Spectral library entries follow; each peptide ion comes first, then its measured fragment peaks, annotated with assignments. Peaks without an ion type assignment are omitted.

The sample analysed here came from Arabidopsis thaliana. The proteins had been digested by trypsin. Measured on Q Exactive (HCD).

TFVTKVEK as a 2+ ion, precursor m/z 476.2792
[
m/z: 72.081 | I: 55 imm. V
m/z: 74.061 | I: 28 a1
m/z: 84.045 | I: 19 imm. E-H2O
m/z: 84.081 | I: 41 imm. K-NH3
m/z: 101.108 | I: 4 imm. K
m/z: 102.055 | I: 6 imm. E
m/z: 120.081 | I: 33 imm. F
m/z: 129.102 | I: 66 y1-H2O
m/z: 130.086 | I: 14 y1-NH3
m/z: 147.113 | I: 20 y1
m/z: 221.128 | I: 100 a2
m/z: 249.123 | I: 24 b2
m/z: 258.145 | I: 14 y2-H2O
m/z: 276.154 | I: 8 y2
m/z: 311.209 | I: 3 VTK-H2O internal
m/z: 329.218 | I: 5 VTK internal
m/z: 348.193 | I: 5 b3
m/z: 375.223 | I: 9 y3
m/z: 428.285 | I: 12 VTKV internal
m/z: 458.257 | I: 7 TKVE internal
m/z: 503.315 | I: 7 y4
m/z: 604.366 | I: 19 y5
m/z: 703.436 | I: 27 y6
]
Estimated probability: 0.99

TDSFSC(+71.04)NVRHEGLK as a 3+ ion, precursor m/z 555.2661
[
m/z: 120.081 | I: 69 imm. F
m/z: 129.102 | I: 64 y1-H2O
m/z: 130.086 | I: 49 y1-NH3
m/z: 147.113 | I: 51 y1
m/z: 189.087 | I: 87 a2
m/z: 199.071 | I: 11 b2-H2O
m/z: 217.082 | I: 100 b2
m/z: 260.197 | I: 10 y2
m/z: 286.102 | I: 18 b3-H2O
m/z: 304.115 | I: 13 b3
m/z: 317.219 | I: 38 y3
m/z: 428.250 | I: 8 y4-H2O
m/z: 563.792 | I: 18 y9++
m/z: 583.320 | I: 10 y5
m/z: 598.798 | I: 16 y10-NH3++
m/z: 607.308 | I: 90 y10++
m/z: 680.843 | I: 28 y11++
m/z: 715.352 | I: 15 y12-H2O++
m/z: 724.359 | I: 69 y12++
m/z: 739.422 | I: 17 y6
m/z: 772.863 | I: 12 y13-H2O++
m/z: 781.870 | I: 13 y13++
m/z: 782.373 | I: 17 y13++ M+1
m/z: 838.486 | I: 14 y7
m/z: 952.525 | I: 18 y8
m/z: 1126.584 | I: 15 y9
m/z: 1213.608 | I: 36 y10
]
Estimated probability: 0.90